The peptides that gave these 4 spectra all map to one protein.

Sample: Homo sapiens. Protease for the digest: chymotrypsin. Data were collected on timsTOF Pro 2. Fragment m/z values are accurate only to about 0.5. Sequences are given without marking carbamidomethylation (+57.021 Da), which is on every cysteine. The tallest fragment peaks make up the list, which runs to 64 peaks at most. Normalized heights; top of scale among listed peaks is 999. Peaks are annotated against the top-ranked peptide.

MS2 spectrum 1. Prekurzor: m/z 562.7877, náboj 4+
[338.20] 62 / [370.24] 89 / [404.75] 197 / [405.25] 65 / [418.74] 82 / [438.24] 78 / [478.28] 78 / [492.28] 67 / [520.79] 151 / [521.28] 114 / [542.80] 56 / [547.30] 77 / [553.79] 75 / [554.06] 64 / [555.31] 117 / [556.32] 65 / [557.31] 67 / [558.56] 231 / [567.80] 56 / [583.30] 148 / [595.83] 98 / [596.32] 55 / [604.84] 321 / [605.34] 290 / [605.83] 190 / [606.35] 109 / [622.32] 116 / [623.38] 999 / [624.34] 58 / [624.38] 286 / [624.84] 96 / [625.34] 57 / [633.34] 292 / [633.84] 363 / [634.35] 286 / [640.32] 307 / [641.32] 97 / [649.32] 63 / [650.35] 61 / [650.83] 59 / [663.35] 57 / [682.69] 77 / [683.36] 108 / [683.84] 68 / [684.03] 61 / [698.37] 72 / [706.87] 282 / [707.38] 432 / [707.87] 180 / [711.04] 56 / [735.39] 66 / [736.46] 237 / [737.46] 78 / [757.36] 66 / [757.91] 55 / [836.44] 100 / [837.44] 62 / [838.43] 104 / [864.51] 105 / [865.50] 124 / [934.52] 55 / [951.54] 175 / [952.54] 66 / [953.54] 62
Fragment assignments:
y5 623.38
y10²⁺ 604.84
b6 640.32
y11²⁺ 633.34
y12²⁺ 706.87
y6 736.46
precursor-H2O⁴⁺ 558.56
y8 951.54
b10²⁺ 520.79
b5 583.30
a5 555.31
b6-H2O 622.32
y7 864.51
b8 836.44
b6+i 641.32
y3 370.24
b8²⁺ 418.74
b9²⁺ 492.28
y8+i 952.54
b12²⁺ 649.32
b8+i 837.44
y8-NH3 934.52
Putative IDs:
#1 TTKDHGPVFGPCSQLPRHTL 99%

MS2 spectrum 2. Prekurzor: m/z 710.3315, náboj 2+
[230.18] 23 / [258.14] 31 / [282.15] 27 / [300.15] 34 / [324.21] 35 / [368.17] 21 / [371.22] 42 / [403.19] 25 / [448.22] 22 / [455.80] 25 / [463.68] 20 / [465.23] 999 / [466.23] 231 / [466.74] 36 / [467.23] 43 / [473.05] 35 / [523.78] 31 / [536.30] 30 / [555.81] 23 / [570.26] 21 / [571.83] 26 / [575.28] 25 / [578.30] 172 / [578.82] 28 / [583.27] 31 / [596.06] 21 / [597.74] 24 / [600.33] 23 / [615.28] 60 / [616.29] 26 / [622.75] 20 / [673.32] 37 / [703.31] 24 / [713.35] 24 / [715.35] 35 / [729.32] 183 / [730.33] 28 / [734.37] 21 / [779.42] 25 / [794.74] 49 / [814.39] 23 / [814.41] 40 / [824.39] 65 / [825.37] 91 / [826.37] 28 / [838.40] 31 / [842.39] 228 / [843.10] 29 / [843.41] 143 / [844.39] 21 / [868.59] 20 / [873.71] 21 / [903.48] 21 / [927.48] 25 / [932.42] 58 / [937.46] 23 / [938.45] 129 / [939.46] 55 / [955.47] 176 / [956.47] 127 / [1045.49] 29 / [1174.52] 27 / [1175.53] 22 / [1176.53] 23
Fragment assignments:
y4 465.23
y4+i 466.23
b7 842.39
b6 729.32
b8 955.47
y5 578.30
b8-NH3 938.45
b8+i 956.47
b7-NH3 825.37
b7-H2O 824.39
b5 615.28
b8-NH3+i 939.46
b3 371.22
a7 814.41
y6-H2O 673.32
b2 258.14
b6+i 730.33
b7-NH3+i 826.37
b5+i 616.29
a8 927.48
b8-H2O 937.46
a2 230.18
y3 368.17
Putative IDs:
#1 QEIDENILPSDF 99%

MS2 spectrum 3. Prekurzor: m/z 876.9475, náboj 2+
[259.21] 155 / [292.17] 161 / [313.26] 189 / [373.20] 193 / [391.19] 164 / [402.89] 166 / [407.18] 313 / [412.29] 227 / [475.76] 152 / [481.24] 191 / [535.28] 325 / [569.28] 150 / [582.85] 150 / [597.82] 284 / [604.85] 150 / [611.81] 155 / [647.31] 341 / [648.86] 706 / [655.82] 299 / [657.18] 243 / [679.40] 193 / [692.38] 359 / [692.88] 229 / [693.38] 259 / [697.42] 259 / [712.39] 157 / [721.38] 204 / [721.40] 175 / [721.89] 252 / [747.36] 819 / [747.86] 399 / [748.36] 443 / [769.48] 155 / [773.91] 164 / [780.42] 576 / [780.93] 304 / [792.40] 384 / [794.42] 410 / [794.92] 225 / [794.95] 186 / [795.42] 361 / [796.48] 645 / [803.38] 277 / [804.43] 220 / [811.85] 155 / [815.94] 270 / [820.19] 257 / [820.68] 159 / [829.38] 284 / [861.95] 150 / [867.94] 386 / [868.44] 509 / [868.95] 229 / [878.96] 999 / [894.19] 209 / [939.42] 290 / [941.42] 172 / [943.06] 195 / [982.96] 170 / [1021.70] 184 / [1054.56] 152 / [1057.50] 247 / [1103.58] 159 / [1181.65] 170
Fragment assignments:
b12²⁺ 648.86
b8 796.48
b15²⁺ 794.42
precursor-H2O²⁺ 867.94
b13²⁺ 692.38
y8-H2O 939.42
y7 829.38
b7 697.42
b5 412.29
b7-H2O 679.40
y2 or a4 313.26
b11 1181.65
Putative IDs:
#1 AVAVAERVQEKDSGFF 99%

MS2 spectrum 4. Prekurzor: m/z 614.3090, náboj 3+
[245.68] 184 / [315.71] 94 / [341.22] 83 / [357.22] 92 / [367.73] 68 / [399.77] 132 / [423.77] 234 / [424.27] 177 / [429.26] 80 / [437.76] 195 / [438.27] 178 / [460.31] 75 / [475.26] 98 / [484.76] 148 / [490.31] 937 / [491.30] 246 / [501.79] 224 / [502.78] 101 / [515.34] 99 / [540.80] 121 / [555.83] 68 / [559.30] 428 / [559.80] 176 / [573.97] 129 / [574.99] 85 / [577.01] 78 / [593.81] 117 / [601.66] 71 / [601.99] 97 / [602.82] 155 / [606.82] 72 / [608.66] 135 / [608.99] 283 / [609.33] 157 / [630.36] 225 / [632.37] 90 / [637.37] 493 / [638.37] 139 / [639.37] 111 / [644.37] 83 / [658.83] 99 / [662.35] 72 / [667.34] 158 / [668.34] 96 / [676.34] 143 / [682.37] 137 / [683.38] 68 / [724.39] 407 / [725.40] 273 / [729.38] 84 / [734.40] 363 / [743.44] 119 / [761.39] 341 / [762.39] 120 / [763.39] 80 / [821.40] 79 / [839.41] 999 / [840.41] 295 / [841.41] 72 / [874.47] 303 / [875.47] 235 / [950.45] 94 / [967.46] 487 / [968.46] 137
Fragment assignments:
y7 839.41
y4 490.31
y5 637.37
y8 967.46
b9²⁺ 559.30
y6 724.39
b6 761.39
b7 874.47
y7+i 840.41
y4+i 491.30
b5 630.36
b8²⁺ 501.79
b7²⁺ 437.76
y4²⁺ 245.68
b11-H2O²⁺ 667.34
b10²⁺ 602.82
b11²⁺ 676.34
y5+i 638.37
y8+i 968.46
precursor-H2O³⁺ 608.66
y9²⁺ 540.80
b6+i 762.39
b10-H2O²⁺ 593.81
b4 515.34
b5²⁺ 315.71
y8-NH3 950.45
y7-H2O 821.40
Putative IDs:
#1 RKMVDMLQDSFPARF 99%

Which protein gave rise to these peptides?
Retinaldehyde-binding protein 1 (RLBP1, P12271).

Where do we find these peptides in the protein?
TTKDHGPVFGPCSQLPRHTL (26-45), AVAVAERVQEKDSGFF (81-96), RKMVDMLQDSFPARF (221-235), QEIDENILPSDF (278-289).

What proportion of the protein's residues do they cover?
63 of 317 residues (20%).